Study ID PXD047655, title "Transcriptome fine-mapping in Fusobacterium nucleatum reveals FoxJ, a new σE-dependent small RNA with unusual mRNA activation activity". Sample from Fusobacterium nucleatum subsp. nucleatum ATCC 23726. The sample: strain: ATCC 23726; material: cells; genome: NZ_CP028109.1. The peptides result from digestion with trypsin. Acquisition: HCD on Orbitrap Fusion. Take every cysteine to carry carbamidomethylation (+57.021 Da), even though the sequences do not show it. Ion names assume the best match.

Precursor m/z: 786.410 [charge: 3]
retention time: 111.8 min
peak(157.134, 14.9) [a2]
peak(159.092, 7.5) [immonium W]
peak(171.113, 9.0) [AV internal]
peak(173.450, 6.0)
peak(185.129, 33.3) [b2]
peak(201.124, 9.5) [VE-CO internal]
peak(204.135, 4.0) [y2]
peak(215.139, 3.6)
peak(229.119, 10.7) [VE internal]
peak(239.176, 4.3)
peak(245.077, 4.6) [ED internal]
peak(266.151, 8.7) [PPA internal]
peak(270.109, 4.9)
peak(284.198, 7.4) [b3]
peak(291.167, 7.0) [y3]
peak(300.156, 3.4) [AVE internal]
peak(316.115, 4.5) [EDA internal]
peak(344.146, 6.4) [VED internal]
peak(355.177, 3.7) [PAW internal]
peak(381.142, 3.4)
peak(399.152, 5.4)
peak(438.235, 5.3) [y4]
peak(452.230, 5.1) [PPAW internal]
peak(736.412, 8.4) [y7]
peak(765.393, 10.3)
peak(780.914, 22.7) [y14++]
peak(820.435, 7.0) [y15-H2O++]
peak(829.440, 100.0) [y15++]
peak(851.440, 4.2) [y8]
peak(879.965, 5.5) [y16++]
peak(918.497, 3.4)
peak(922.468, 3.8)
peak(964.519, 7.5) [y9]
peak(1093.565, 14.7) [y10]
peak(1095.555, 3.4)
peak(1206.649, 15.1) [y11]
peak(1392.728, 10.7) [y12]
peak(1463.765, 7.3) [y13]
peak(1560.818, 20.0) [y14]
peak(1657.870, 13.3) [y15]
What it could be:
1. LAVEDATPPAWLELDRAAFSGK (secure, 99%)
Intensity explained: 89%
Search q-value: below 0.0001
From protein: Small ribosomal subunit protein uS4 (rpsD, Q8RE43)
Position in protein: 149-170
Organism: Fusobacterium nucleatum
Measured neutral mass: 2356.208 Da
Residues whose order the peaks leave open: L1-A2, E4-A6, R16-A18, G21-K22